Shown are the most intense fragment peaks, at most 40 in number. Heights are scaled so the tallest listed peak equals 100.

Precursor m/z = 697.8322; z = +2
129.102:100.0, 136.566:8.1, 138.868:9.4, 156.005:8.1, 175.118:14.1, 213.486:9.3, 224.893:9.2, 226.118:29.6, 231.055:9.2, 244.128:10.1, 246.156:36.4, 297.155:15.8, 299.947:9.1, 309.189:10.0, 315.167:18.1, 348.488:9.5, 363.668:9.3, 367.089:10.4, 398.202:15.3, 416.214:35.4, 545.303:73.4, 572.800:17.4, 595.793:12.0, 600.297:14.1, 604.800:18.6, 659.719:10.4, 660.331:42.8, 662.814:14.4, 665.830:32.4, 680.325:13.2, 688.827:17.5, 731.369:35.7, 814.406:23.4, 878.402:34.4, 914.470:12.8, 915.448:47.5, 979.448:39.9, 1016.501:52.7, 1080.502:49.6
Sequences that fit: {"ADKTTM(ox)AN(deam)GIEAR": "99%"}
Formula: C55H95N17O23S
Calculated mass: 1393.6507 Da
Precursor error: -0.6 ppm
Source protein: asparagine synthase (glutamine-hydrolyzing) (Fjoh_2252, A5FHP0)
Species: Flavobacterium johnsoniae
Observed mass: 1393.650 Da
Stretches of unproven order: A1-D2, G9-E11
Explained peaks:
mz,ion
175.118,y1
244.128,DK internal
246.156,y2
297.155,b3-H2O
315.167,b3
398.202,b4-H2O
416.214,b4
545.303,y5
572.800,y11-CH4SO++
595.793,y11-H2O++
600.297,b6-CH4SO
604.800,y11++
660.331,y6
665.830,prec-CH4SO++
688.827,prec-H2O++
731.369,y7
814.406,y8-CH4SO
878.402,y8
915.448,y9-CH4SO
979.448,y9
1016.501,y10-CH4SO
1080.502,y10

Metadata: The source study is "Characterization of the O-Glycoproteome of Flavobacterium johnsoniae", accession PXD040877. Sampled organism(s): Flavobacterium johnsoniae UW101. Conditions of this sample: strain: UW101; extract: SDS-PAGE gel bands, trypsin digest. For digestion, trypsin was used. Instrument = Orbitrap Fusion Lumos.